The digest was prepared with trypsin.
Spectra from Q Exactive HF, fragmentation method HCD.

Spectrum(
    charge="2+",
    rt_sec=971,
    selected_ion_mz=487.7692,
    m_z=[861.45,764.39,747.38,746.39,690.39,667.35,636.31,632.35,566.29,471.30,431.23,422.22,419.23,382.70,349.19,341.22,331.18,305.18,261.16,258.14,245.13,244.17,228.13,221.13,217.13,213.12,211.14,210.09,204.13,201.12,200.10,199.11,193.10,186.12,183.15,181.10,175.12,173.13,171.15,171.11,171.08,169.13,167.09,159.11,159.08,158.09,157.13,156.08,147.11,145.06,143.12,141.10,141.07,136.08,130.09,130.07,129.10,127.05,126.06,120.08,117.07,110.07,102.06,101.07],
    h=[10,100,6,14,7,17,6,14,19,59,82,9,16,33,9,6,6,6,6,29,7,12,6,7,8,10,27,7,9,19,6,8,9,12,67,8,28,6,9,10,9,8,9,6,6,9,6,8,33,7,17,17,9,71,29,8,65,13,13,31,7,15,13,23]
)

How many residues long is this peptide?
Residue count: 10.

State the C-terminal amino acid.
Residue: lysine (K).

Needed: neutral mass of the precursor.
With 1.00728 as the proton mass, (m/z − 1.00728) × 2 = 973.524 Da.

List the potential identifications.
LPPTFGGGTK
Posterior probability: 0.98

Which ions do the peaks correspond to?
y1 +K = 147.11; y3 +GT = 305.18; y5 +GG = 419.23; y6 +F = 566.29; y7 +T = 667.35; y8 +P = 764.39; y8²⁺ = 382.70; y9 +P = 861.45; y9²⁺ = 431.23; b2 +LP = 211.14; y1-H2O = 129.10; y1-NH3 = 130.09; y8-H2O = 746.39; y9-H2O²⁺ = 422.22; a2 = 183.15; int GT-H2O = 141.07; int GT = 159.08; int PT-CO = 171.11; int PT-H2O = 181.10; int PT = 199.11; imm. F = 120.08

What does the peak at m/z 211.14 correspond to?
m/z 211.14 represents b2, namely the first 2 residues (LP), charge 1+.

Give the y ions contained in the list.
y1, y3, y5, y6, y7, y8 and y9.

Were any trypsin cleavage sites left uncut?
None.